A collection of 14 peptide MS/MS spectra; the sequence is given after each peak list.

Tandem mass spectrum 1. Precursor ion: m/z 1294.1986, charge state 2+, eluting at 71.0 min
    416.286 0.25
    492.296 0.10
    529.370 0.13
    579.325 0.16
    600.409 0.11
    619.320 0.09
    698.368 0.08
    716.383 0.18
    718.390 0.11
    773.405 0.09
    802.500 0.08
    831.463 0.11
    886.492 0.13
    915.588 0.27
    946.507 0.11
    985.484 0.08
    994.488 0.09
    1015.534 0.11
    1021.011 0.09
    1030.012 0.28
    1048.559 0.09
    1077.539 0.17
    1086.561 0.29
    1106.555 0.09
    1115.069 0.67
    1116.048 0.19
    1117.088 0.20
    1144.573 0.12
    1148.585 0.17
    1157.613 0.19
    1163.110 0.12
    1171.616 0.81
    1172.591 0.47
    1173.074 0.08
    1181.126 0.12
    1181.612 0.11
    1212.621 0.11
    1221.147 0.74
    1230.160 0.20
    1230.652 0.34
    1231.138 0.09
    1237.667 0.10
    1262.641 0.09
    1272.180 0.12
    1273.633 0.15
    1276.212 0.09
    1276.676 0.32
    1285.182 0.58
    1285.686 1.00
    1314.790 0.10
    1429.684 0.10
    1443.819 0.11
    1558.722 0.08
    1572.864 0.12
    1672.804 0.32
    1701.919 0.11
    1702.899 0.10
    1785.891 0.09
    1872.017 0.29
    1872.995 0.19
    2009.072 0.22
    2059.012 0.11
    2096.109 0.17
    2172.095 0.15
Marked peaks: y_4+ (416.29), y_5+ +L (529.37), y_6+ +A (600.41), y_8+ +TT (802.50), y_9+ +L (915.59), y_12+ +RQD (1314.79), y_13+ +E (1443.82), y_14+ +E (1572.86), y_15+ +E (1701.92), y_17+ +GI (1872.02), y_18+ +H (2009.07), y_19+ +S (2096.11), y_19++ (1048.56), y_20++ +H (1117.09), y_21++ +Q (1181.13), y_22++ +L (1237.67), b_4+ (492.30), b_5+ +S (579.33), b_6+ +H (716.38), b_7+ +G (773.41), b_8+ +I (886.49), b_9+ +E (1015.53), b_10+ +E (1144.57), b_11+ +E (1273.63), b_14+ +RQD (1672.80), b_15+ +L (1785.89), b_17++ +TT (994.49), b_18+ +A (2059.01), b_18++ (1030.01), b_19+ +L (2172.10), b_19++ (1086.56), b_20++ +G (1115.07), b_21++ +L (1171.62), b_22++ +V (1221.15), y_21-NH3++ (1172.59), b_6-H2O+ (698.37), b_17-H2O++ (985.48), b_18-H2O++ (1021.01), b_19-H2O++ (1077.54), b_20-NH3++ (1106.56), b_21-NH3++ (1163.11), b_22-NH3++ (1212.62), p-H2O++ (1285.18), p-NH3++ (1285.69)
Call: ILQHSHGIEEERQDLTTALGLVK (confidence 0.99)
Mods: none
Chemical formula: C112H187N33O37
From protein: Rho guanine nucleotide exchange factor 2 (ARHGEF2, Q92974)

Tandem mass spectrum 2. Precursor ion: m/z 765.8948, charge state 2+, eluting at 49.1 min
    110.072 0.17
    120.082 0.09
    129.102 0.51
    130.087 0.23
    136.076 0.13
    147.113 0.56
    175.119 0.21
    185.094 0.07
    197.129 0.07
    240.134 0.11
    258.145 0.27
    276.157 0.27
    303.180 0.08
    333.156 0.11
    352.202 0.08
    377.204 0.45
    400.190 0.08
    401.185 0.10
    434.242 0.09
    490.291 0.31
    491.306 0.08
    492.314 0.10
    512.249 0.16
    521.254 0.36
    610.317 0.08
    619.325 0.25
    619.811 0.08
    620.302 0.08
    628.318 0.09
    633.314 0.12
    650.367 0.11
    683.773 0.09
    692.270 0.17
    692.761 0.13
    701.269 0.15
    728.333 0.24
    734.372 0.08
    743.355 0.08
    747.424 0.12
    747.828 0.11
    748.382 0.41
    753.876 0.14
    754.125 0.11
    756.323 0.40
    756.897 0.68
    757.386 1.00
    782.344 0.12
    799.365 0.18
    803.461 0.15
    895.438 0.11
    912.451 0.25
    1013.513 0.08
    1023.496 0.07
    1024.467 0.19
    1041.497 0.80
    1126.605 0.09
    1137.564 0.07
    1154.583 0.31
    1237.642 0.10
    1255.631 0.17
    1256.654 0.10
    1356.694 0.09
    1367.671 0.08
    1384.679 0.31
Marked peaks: y_1+ +K (147.11), y_2+ +E (276.16), y_3+ +T (377.20), y_4+ +L (490.29), y_5+ +E (619.33), y_7+ +AL (803.46), b_6+ (728.33), b_7+ +A (799.37), b_7++ (400.19), b_8+ +L (912.45), b_9+ +E (1041.50), b_9++ (521.25), b_10+ +L (1154.58), b_11+ +T (1255.63), b_11++ (628.32), b_12+ +E (1384.68), y_1-H2O+ (129.10), y_1-NH3+ (130.09), y_2-H2O+ (258.15), b_7-NH3+ (782.34), b_8-NH3+ (895.44), b_9-H2O+ (1023.50), b_9-NH3+ (1024.47), b_9-H2O++ (512.25), b_10-NH3+ (1137.56), b_11-NH3++ (619.81), p-H2O++ (756.90), p-NH3++ (757.39)
Call: QAQREDALELTEK (confidence 0.99)
Mods: none
Chemical formula: C63H107N19O25
From protein: Nucleolar protein 14 (NOP14, P78316)

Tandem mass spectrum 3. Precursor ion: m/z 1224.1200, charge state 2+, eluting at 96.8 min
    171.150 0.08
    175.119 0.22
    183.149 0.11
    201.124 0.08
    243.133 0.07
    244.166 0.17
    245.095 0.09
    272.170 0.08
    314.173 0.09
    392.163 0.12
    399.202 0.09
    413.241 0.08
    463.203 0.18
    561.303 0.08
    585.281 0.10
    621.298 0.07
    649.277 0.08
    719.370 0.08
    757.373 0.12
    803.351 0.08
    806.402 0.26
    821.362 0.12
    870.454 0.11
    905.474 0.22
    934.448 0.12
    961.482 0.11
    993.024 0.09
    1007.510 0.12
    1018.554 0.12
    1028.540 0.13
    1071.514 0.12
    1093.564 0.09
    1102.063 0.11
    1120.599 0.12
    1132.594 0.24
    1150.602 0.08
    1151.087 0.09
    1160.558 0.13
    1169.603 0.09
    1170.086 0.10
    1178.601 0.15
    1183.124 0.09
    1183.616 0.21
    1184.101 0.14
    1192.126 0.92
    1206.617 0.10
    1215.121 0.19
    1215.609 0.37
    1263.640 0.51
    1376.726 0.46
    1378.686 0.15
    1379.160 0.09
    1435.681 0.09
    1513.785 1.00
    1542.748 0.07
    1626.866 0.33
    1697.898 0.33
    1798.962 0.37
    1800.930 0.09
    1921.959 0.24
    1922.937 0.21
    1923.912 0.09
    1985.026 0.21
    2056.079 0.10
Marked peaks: y_1+ +R (175.12), y_5+ (561.30), y_7+ +SA (719.37), y_8+ +S (806.40), y_9+ +V (905.47), y_10+ +I (1018.55), y_11+ +N (1132.59), y_12+ +M (1263.64), y_13+ +L (1376.73), y_14+ +H (1513.79), y_15+ +I (1626.87), y_16+ +A (1697.90), y_17+ +T (1798.96), y_18+ +W (1985.03), y_18++ (993.02), y_19+ +A (2056.08), y_19++ (1028.54), y_20++ +F (1102.06), y_21++ +P (1150.60), b_2+ +M[+15.9949]P (245.10), b_3+ +F (392.16), b_4+ +A (463.20), b_5+ +W (649.28), b_7+ +TA (821.36), b_8+ +I (934.45), b_9+ +H (1071.51), b_13+ (1542.75), y_20-NH3++ (1093.56), b_4-CH4SO+ (399.20), b_5-CH4SO+ (585.28), b_7-CH4SO+ (757.37), b_7-H2O+ (803.35), b_8-CH4SO+ (870.45), b_9-CH4SO+ (1007.51), b_10-CH4SO+ (1120.60), p-H2O++ (1215.12), p-NH3++ (1215.61), internal SL (201.12), internal LE (243.13)
Call: M[+15.9949]PFAWTAIHLMNIVSSAGSLER (confidence 0.99)
Mods: oxidation on M1
Chemical formula: C109H171N29O31S2
From protein: Dedicator of cytokinesis protein 7 (DOCK7, Q96N67)

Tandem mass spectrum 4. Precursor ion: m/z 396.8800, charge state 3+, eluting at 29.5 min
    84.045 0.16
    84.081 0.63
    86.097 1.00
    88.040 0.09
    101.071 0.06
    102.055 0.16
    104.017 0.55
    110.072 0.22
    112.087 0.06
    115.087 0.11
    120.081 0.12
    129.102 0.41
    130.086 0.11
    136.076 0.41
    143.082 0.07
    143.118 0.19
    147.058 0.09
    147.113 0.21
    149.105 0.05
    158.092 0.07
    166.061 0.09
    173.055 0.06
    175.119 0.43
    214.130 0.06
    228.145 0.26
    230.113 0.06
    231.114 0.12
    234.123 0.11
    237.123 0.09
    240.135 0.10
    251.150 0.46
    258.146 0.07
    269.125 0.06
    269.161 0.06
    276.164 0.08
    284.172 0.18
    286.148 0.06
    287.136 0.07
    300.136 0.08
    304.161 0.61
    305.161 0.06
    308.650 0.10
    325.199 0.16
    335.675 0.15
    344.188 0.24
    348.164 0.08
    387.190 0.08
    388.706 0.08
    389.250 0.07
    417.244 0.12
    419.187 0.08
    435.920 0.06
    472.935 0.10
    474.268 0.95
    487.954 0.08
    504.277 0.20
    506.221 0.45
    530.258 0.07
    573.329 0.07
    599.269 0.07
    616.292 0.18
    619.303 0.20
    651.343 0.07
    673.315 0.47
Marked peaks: y_1+ +R (175.12), y_2+ +E (304.16), y_3+ +I (417.24), y_4+ +G (474.27), y_5+ +V (573.33), b_2++ +KK (129.10), b_5+ +EDD (616.29), b_5++ (308.65), y_1-NH3+ (158.09), y_2-H2O+ (286.15), y_2-NH3+ (287.14), y_6-H2O++ (335.68), b_5-NH3+ (599.27), b_5-NH3++ (300.14), immonium E-H2O (84.05), immonium K-NH3 (84.08), immonium L/I (86.10), immonium D (88.04), immonium E (102.06), immonium R-NH3 (112.09)
Call: KKEDDVGIER (confidence 0.99)
Mods: none
Chemical formula: C49H85N15O19
From protein: Zinc finger CCCH domain-containing protein 13 (ZC3H13, Q5T200)

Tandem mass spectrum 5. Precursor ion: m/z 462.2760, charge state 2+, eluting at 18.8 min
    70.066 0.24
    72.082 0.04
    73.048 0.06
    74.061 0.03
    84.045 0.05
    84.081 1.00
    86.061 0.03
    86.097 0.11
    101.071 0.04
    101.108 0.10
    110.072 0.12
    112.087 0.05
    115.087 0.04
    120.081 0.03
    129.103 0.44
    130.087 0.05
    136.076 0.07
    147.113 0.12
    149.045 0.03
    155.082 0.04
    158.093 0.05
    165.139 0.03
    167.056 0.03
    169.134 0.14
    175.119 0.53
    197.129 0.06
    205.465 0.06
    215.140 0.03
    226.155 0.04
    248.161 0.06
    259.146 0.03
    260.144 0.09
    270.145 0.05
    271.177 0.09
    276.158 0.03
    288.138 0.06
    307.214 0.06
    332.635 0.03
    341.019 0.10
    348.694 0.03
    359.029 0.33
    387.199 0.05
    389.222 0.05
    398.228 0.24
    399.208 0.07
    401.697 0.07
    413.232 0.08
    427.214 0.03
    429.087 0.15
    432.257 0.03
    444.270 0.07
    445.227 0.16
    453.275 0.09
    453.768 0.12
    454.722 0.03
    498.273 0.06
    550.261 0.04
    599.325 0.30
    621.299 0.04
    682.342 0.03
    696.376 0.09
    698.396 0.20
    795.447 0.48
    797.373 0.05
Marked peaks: y_1+ +R (175.12), y_3+ +HS (399.21), y_4+ +V (498.27), y_5+ +T (599.33), y_6+ +V (698.40), y_7+ +P (795.45), y_7++ (398.23), b_2+ +KP (226.16), y_1-NH3+ (158.09), y_7-H2O++ (389.22), b_3-H2O+ (307.21), a_1+ (101.11), p-H2O++ (453.28), immonium P (70.07), immonium V (72.08), immonium T (74.06), immonium K-NH3 (84.08), immonium H (110.07), immonium R-NH3 (112.09)
Call: KPVTVHSR (confidence 0.99)
Mods: none
Chemical formula: C40H70N14O11
From protein: Large ribosomal subunit protein eL19 (RPL19, P84098)

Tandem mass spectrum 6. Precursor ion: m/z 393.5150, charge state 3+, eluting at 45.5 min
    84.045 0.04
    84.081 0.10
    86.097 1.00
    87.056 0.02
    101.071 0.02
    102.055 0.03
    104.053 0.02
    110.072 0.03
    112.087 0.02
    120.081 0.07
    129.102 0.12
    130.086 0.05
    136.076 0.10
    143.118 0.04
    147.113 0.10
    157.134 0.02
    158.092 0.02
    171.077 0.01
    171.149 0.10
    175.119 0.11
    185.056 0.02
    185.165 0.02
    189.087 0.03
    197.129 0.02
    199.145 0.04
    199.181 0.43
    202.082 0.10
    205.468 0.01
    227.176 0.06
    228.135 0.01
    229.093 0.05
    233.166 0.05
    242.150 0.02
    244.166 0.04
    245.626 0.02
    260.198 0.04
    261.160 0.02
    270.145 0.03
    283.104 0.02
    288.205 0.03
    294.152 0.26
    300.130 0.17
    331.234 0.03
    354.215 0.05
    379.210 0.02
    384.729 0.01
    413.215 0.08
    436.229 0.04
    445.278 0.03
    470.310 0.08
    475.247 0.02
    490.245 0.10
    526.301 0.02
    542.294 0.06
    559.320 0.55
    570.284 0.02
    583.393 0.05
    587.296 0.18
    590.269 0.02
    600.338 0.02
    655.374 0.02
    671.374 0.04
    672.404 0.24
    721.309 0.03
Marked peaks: y_1+ +R (175.12), y_3+ +YH (475.25), y_4+ +D (590.27), y_5+ +M (721.31), y_1-NH3+ (158.09), a_2+ (189.09), immonium E-H2O (84.05), immonium L/I (86.10), immonium Q (101.07), immonium E (102.06), immonium M (104.05), immonium H (110.07), immonium R-NH3 (112.09), immonium Y (136.08)
Call: SEQLMDYHR (confidence 0.95)
Mods: none
Chemical formula: C49H75N15O17S
From protein: Cilia- and flagella-associated protein 97 (CFAP97, Q9P2B7)

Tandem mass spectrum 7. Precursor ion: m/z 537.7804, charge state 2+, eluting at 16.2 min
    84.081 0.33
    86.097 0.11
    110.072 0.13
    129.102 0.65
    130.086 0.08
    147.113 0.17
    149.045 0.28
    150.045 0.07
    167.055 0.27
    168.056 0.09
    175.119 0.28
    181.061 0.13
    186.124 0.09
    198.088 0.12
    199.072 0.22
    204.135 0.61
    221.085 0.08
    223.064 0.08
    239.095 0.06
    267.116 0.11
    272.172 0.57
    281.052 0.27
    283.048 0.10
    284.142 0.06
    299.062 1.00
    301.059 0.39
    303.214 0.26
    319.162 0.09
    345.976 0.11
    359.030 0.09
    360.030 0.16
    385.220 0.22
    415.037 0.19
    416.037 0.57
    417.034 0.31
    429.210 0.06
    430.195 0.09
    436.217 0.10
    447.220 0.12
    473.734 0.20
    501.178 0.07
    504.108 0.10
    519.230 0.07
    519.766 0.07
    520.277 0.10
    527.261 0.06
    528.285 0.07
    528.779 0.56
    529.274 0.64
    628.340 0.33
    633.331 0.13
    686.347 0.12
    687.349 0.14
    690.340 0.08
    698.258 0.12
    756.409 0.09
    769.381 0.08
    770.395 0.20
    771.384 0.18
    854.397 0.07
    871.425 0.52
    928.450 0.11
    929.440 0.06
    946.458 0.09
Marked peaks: y_1+ +K (147.11), y_2+ +G (204.14), y_3+ +D (319.16), y_4+ +Q (447.22), y_6+ +KD (690.34), b_3+ +RID (385.22), b_5+ +KD (628.34), b_7+ +QD (871.43), b_7++ (436.22), b_8+ +G (928.45), y_1-H2O+ (129.10), y_1-NH3+ (130.09), y_2-H2O+ (186.12), y_4-H2O+ (429.21), y_4-NH3+ (430.20), b_7-NH3+ (854.40), p-H2O++ (528.78), p-NH3++ (529.27), immonium K-NH3 (84.08), immonium L/I (86.10)
Call: RIDKDQDGK (confidence 0.99)
Mods: none
Chemical formula: C43H75N15O17

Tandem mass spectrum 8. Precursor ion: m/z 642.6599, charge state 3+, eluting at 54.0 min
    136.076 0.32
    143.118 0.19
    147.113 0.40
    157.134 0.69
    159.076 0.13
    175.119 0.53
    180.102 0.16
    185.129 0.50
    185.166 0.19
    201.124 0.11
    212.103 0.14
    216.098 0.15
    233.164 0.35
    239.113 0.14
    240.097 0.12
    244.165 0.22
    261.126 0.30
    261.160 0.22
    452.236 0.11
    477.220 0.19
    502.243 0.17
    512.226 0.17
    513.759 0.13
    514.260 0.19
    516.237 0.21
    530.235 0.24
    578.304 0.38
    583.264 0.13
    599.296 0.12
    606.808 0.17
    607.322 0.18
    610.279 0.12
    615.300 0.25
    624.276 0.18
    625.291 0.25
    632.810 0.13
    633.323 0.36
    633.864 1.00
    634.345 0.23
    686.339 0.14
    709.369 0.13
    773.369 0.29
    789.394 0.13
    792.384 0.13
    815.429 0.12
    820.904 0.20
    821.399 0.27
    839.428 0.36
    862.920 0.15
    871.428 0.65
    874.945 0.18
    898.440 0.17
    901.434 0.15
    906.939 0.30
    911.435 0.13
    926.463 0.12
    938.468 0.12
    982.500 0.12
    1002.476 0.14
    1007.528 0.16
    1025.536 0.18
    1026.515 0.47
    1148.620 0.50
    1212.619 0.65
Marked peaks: y_1+ +R (175.12), y_4+ +M[+15.9949]GH (516.24), y_5+ +V (615.30), y_6+ +A (686.34), y_7+ +S (773.37), y_8+ +Q (901.43), y_9+ +T (1002.48), y_11+ +PL (1212.62), y_11++ (606.81), y_14++ +FSH (792.38), y_15++ +G (820.90), y_16++ +T (871.43), y_17++ +A (906.94), b_2+ +LA (185.13), b_10+ (1025.54), y_4-CH4SO+ (452.24), y_7-CH4SO+ (709.37), y_11-CH4SO+ (1148.62), y_16-CH4SO++ (839.43), y_16-NH3++ (862.92), y_17-CH4SO++ (874.95), y_17-NH3++ (898.44), b_10-H2O+ (1007.53), a_2+ (157.13), y_15++ M+1 (821.40)
Call: LATGFSHPLTQSAVM[+15.9949]GHR (confidence 0.99)
Mods: oxidation on M15
Chemical formula: C83H132N26O25S
From protein: Cytochrome b-245 chaperone 1 (CYBC1, Q9BQA9)

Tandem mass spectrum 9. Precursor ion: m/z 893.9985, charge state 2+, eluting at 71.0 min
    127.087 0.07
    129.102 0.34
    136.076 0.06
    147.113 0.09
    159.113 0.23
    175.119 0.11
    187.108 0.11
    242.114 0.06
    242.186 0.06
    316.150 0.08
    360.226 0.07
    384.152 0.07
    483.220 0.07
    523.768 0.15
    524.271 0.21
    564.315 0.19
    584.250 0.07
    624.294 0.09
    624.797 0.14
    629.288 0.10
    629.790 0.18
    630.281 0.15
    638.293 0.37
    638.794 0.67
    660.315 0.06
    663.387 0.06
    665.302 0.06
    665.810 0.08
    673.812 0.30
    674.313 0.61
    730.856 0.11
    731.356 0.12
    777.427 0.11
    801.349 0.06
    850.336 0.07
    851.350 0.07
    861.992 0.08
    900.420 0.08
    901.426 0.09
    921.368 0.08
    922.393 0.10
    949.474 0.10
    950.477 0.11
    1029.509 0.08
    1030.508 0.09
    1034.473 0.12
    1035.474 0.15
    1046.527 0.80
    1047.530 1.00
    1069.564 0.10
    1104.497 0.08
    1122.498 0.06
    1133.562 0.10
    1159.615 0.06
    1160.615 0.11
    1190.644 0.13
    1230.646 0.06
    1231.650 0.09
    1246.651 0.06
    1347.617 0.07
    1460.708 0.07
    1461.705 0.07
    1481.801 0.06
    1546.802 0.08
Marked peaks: y_1+ +R (175.12), y_9+ (1133.56), y_10+ +I (1246.65), b_2+ +LK (242.19), y_9-CH4SO+ (1069.56), y_13-CH4SO+ (1481.80), p-CH4SO++ (861.99)
Call: LKGELIEM[+15.9949]NLQIVDR (confidence 0.90)
Mods: oxidation on M8
Chemical formula: C77H135N21O25S
From protein: Ribosome quality control complex subunit NEMF (NEMF, O60524)

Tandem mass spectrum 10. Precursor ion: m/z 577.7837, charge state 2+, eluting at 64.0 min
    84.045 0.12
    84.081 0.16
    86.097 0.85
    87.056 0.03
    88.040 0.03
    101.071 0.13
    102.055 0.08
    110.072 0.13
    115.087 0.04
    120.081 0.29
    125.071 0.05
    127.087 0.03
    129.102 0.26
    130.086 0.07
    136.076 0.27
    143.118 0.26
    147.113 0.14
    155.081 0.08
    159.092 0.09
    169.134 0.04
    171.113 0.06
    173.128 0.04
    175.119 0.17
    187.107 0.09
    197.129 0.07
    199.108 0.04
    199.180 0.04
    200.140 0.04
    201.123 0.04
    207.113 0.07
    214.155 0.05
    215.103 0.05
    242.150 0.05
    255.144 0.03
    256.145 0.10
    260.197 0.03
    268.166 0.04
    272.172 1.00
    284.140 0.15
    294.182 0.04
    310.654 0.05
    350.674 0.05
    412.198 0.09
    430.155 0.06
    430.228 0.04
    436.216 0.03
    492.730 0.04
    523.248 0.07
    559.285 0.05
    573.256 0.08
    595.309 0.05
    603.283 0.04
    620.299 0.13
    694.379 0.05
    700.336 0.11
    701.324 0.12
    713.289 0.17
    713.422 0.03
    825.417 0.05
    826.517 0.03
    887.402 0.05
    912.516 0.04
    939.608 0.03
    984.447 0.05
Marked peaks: y_1+ +R (175.12), y_2+ +P (272.17), y_6+ (701.32), y_7+ +W (887.40), y_8+ +P (984.45), y_8++ (492.73), b_2+ +GL (171.11), b_3+ +P (268.17), y_2-NH3+ (255.14), a_2+ (143.12), internal PW-CO (256.15), internal PW (284.14), internal PWQ (412.20), internal QGED (430.16), internal PWQGED (713.29), immonium E-H2O (84.05), immonium L/I (86.10), immonium D (88.04), immonium Q (101.07), immonium E (102.06), immonium W (159.09)
Call: GLPWQGEDPR (confidence 0.99)
Mods: none
Chemical formula: C51H75N15O16
From protein: Unconventional myosin-IXb (MYO9B, Q13459)

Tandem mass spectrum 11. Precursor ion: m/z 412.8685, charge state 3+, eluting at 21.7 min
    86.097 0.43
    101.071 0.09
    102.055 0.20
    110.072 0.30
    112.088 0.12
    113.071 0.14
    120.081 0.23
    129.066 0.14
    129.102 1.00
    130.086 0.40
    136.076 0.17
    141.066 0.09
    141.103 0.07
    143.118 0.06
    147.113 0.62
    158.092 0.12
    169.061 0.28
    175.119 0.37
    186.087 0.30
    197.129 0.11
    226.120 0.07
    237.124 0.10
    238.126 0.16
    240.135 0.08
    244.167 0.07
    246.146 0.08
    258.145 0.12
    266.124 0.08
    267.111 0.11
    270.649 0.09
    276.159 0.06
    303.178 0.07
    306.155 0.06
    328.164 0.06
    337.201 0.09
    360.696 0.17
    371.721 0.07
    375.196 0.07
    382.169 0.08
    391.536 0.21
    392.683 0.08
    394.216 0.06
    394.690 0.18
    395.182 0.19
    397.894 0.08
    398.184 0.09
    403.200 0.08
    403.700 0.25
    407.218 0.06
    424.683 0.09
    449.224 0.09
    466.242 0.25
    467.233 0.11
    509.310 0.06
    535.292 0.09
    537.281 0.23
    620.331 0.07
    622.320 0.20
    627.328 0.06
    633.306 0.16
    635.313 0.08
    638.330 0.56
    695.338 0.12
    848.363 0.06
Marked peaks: y_1+ +K (147.11), y_2+ +E (276.16), y_5+ +DEL (633.31), b_7+ (848.36), b_7++ (424.68), y_1-H2O+ (129.10), y_1-NH3+ (130.09), y_2-H2O+ (258.15), y_6-NH3++ (382.17), p-CH4SO+++ (391.54), immonium L/I (86.10), immonium E (102.06), immonium R-NH3 (112.09)
Call: RKGDM[+15.9949]DELEK (confidence 0.90)
Mods: oxidation on M5
Chemical formula: C49H85N15O20S
From protein: Structural maintenance of chromosomes protein 1A (SMC1A, Q14683)

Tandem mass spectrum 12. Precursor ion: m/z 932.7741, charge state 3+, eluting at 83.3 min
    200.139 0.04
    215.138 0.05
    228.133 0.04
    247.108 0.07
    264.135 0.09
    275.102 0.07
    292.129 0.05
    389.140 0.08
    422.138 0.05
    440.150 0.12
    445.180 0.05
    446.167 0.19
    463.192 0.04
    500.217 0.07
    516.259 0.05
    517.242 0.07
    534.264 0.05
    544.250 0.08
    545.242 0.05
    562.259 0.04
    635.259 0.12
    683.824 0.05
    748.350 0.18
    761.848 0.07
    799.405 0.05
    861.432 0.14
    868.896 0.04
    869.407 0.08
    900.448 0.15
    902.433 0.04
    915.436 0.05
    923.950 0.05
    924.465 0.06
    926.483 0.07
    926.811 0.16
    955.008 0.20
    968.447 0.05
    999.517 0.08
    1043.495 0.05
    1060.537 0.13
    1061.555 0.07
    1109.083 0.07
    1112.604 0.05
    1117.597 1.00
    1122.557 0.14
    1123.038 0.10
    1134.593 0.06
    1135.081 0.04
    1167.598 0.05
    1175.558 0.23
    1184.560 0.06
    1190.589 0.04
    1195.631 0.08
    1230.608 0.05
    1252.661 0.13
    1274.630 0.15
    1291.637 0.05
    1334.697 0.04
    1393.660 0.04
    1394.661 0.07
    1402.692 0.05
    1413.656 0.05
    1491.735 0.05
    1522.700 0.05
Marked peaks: y_5+ (635.26), y_6+ +L (748.35), y_7+ +I (861.43), y_9+ +QA (1060.54), y_10+ +D (1175.56), y_11+ +V (1274.63), y_12+ +Q (1402.69), y_19++ (1122.56), b_3+ +[+42.0106]-SYM[+15.9949] (440.15), b_12+ (1522.70), b_12++ (761.85), b_14++ +VD (868.90), b_16++ +QA (968.45), y_8-NH3+ (915.44), y_9-NH3+ (1043.50), b_2-H2O+ (275.10), b_3-H2O+ (422.14)
Call: [+42.0106]-SYM[+15.9949]LPHLHNGWQVDQAILSEEDR (confidence 0.90)
Mods: acetylation on the N-terminus and oxidation on M3
Chemical formula: C122H182N34O40S
From protein: Thioredoxin-like protein 4A (TXNL4A, P83876)

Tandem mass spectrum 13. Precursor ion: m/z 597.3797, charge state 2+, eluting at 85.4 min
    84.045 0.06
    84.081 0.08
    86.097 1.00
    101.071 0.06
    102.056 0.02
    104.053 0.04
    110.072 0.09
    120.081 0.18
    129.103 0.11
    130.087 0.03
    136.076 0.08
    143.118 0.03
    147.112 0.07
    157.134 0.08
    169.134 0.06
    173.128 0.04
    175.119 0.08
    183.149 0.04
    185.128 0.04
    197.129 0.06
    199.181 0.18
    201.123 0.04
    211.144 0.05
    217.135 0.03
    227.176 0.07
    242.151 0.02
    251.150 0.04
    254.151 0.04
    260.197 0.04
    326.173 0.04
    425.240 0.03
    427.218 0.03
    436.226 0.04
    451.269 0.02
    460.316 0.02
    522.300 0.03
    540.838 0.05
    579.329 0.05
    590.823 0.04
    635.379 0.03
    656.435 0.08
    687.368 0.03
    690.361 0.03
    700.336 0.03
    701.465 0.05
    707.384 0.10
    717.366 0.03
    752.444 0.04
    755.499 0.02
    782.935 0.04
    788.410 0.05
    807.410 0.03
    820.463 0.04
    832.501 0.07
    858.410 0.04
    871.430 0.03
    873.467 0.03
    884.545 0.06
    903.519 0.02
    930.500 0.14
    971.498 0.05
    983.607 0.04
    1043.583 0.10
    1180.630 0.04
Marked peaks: y_1+ +K (147.11), y_2+ +L (260.20), y_6+ (656.44), y_7+ +V (755.50), y_8+ +E (884.55), y_9+ +V (983.61), y_10++ +P (540.84), b_2+ +LP (211.14), b_6+ (635.38), y_1-H2O+ (129.10), y_1-NH3+ (130.09), a_2+ (183.15), internal PVE (326.17), internal PVEV (425.24), immonium E-H2O (84.05), immonium K-NH3 (84.08), immonium L/I (86.10), immonium E (102.06)
Call: LPVEVPSVILK (confidence 0.99)
Mods: none
Chemical formula: C57H100N12O15
From protein: Constitutive coactivator of PPAR-gamma-like protein 2 (FAM120C, Q9NX05)

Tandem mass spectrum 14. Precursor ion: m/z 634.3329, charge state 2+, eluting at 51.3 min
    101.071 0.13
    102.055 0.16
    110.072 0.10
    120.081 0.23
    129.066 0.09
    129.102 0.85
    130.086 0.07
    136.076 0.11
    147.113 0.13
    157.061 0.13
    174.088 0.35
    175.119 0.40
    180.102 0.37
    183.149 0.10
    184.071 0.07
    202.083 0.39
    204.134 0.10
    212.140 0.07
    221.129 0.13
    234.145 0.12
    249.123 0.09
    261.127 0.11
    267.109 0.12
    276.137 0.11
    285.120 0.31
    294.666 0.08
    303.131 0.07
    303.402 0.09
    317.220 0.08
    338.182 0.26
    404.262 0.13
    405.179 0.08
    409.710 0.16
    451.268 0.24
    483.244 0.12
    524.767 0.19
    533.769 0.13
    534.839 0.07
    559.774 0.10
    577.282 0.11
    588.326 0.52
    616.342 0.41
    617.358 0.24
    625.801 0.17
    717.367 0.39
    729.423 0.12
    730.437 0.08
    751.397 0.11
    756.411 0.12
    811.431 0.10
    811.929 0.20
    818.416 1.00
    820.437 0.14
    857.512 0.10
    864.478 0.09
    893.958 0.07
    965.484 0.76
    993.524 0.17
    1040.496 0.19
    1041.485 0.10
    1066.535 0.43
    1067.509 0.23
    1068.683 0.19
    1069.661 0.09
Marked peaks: y_1+ +K (147.11), y_2+ +S (234.15), y_10+ (1040.50), y_1-H2O+ (129.10), y_1-NH3+ (130.09), immonium E (102.06), immonium F (120.08)
Call: KVDTGGFLSESK (confidence 0.90)
Mods: none
Chemical formula: C55H90N14O20
From protein: Myb-related protein B (MYBL2, P10244)

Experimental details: Material from Homo sapiens was analysed. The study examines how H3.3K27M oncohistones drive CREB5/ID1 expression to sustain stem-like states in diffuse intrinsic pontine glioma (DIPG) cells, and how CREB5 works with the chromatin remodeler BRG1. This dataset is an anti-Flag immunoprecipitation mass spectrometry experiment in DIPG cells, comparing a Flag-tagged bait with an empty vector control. For digestion, trypsin was used. Note that the data were acquired on Q Exactive HF with HCD fragmentation.